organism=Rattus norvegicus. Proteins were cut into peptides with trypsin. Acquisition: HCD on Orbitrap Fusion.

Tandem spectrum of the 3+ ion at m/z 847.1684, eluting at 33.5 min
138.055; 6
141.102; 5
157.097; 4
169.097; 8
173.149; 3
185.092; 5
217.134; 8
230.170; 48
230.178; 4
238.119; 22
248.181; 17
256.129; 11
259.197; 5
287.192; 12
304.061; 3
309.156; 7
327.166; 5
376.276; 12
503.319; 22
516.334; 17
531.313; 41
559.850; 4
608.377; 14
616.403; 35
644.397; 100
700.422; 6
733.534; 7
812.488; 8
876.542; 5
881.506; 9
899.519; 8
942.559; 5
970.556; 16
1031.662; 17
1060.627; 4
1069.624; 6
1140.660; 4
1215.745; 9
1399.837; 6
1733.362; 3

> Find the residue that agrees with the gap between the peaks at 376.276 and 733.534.
Between the peaks lies a gap of 357.258, matching lysine (K) with a TMT 6/10/11-plex tag, for which the residue mass is 357.258.

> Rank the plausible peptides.
[+229.1629]-GPFLPASAVAPSPSPSNK[+229.1629]K[+229.1629] (0.99)

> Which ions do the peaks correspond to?
141.10 int(PA-CO) | 157.10 int(PS-CO) | 169.10 int(PA) | 185.09 int(PS) | 230.17 tag ion | 238.12 int(PAS-H2O) | 256.13 int(PAS) | 259.20 a1 | 287.19 b1 | 327.17 int(PASA) | 376.28 y1 | 503.32 a3 | 516.33 y5 2+ | 531.31 b3 | 559.85 y6 2+ | 608.38 y7 2+ | 616.40 a4 | 644.40 b4 | 700.42 y9 2+ | 733.53 y2 | 812.49 b6 | 881.51 b7-H2O | 899.52 b7 | 942.56 a8 | 970.56 b8 | 1031.66 y5 | 1069.62 b9 | 1140.66 b10 | 1215.75 y7 | 1399.84 y9

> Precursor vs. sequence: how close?
The theoretical m/z is 847.1666, which gives an error of +2.2 ppm.

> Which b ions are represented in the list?
b1, b3, b4, b6, b7, b8, b9 and b10.